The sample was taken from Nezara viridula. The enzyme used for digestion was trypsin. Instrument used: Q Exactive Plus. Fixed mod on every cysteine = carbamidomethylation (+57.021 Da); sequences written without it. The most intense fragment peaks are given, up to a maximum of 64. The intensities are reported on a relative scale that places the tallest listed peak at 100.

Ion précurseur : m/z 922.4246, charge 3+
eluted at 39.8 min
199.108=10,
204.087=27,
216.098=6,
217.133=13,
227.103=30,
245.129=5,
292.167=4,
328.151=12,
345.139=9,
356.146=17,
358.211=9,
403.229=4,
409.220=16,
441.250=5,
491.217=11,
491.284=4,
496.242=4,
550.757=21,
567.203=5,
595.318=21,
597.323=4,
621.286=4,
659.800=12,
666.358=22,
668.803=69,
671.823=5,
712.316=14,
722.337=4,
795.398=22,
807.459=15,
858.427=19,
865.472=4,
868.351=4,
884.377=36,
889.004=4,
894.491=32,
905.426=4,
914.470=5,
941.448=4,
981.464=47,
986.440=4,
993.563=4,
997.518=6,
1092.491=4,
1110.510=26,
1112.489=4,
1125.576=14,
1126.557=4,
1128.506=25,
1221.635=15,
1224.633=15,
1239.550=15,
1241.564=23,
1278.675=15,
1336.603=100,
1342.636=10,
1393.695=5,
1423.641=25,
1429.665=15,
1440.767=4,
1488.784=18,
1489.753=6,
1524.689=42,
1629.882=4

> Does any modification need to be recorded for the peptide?
Modifications to report: none.

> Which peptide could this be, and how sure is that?
YKFDESNPFITSPEEGEEASVAYR (high)

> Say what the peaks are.
199.108 (internal-PE-CO), 217.133 (internal-PF-CO), 227.103 (internal-PE), 245.129 (internal-PF), 292.167 (b2), 356.146 (internal-PEE), 358.211 (internal-PFI), 409.220 (y3), 491.217 (b8(2+)), 595.318 (y5), 621.286 (b10(2+)), 659.800 (y12-H2O(2+)), 666.358 (y6), 668.803 (y12(2+)), 671.823 (b11(2+)), 712.316 (y13(2+)), 795.398 (y7), 884.377 (b7), 941.448 (y17(2+)), 981.464 (y9), 1092.491 (y10-H2O), 1110.510 (y10), 1128.506 (b9), 1239.550 (y11), 1241.564 (b10), 1336.603 (y12), 1342.636 (b11), 1423.641 (y13), 1429.665 (b12), 1524.689 (y14)

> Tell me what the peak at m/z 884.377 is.
Identity of m/z 884.377: b7 - the first 7 residues (YKFDESN), charge 1+.

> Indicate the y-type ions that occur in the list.
y3, y5, y6, y7, y9, y10, y11, y12, y13, y14 and y17.

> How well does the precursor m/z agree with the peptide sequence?
Using the theoretical m/z of 922.4241, one obtains an error of +0.6 ppm.